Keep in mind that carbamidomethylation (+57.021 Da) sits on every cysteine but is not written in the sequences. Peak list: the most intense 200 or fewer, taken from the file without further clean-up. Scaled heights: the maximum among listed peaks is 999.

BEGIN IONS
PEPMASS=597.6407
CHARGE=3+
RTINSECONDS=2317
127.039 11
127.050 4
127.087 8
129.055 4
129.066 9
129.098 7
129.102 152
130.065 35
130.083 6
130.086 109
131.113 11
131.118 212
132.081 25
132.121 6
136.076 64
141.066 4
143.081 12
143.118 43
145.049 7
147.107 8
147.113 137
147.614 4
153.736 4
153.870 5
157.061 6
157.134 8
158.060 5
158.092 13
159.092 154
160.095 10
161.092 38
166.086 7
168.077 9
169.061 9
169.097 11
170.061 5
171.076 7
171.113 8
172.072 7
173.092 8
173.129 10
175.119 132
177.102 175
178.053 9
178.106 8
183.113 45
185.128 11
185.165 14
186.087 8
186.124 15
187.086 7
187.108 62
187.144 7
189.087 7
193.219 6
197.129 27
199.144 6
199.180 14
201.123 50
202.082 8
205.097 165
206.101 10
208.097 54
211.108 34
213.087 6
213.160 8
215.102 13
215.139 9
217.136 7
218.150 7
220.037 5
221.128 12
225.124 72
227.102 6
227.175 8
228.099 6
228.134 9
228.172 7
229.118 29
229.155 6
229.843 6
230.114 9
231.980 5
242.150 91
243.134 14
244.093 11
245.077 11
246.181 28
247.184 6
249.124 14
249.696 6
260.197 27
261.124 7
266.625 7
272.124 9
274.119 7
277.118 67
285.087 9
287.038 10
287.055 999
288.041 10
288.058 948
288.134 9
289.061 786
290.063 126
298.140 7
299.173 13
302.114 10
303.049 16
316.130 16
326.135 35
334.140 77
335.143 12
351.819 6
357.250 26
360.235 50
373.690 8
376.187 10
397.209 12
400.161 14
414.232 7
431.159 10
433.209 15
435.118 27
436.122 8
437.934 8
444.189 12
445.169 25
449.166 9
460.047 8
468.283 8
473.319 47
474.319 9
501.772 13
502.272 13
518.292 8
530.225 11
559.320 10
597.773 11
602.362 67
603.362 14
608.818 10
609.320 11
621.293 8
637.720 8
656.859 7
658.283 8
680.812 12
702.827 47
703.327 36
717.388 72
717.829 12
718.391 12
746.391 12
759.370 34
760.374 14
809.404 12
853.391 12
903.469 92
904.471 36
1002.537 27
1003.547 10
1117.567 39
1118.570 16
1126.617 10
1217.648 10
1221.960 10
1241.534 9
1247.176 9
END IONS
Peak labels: 158.092 y1-NH3, 159.092 imm W, 160.095 imm W M+1, 175.119 y1, 225.124 b2-NH3, 242.150 b2, 299.173 b3, 316.130 int. GFE-H2O, 334.140 int. GFE, 335.143 int. GFE M+1, 360.235 y3, 376.187 int. FEV, 431.159 int. WDE, 433.209 int. GFEV, 473.319 y4, 474.319 y4 M+1, 501.772 y8++, 502.272 y8++ M+1, 530.225 int. VWDE, 602.362 y5, 603.362 y5 M+1, 608.818 y10++, 609.320 y10++ M+1, 717.388 y6, 718.391 y6 M+1, 903.469 y7, 904.471 y7 M+1, 1002.537 y8, 1003.547 y8 M+1, 1117.567 y9, 1118.570 y9 M+1
Putative IDs:
1. LQGFEVDVWDEIGKR: 99%
Modifications: none
Elemental formula: C81H123N21O25
Calculated monoisotopic mass: 1789.8999 Da
Intensity explained: 17%
Bonds covered: 11 of 14
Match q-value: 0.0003
Measured neutral mass: 1789.900 Da

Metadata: Sample species: Vibrio anguillarum. The enzyme used for digestion was trypsin. Instrument and fragmentation method: Q Exactive, HCD.